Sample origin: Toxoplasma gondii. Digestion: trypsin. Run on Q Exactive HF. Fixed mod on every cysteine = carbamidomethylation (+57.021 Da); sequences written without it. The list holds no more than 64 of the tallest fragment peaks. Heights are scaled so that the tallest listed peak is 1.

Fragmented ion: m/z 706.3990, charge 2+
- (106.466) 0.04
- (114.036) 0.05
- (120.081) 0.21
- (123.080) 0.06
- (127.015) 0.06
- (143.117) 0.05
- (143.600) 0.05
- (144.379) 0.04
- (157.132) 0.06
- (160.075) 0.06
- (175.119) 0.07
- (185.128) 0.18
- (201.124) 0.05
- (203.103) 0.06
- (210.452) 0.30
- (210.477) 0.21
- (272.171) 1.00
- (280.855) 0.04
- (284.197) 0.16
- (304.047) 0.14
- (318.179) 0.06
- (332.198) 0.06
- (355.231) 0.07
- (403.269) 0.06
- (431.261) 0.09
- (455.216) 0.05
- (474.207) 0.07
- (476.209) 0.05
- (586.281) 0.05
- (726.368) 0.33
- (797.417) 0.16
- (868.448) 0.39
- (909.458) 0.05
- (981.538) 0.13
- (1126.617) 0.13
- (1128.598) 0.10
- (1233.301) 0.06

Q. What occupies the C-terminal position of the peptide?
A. R, that is, arginine.

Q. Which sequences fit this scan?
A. LAVFLAAPLEDPR 0.99

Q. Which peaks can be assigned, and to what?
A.
  175.119 y1
  272.171 y2
  726.368 y6
  797.417 y7
  868.448 y8
  981.538 y9
  1128.598 y10
  185.128 b2
  284.197 b3
  431.261 b4
  157.132 a2
  403.269 a4
  318.179 AVF internal
  332.198 FLA internal
  120.081 imm F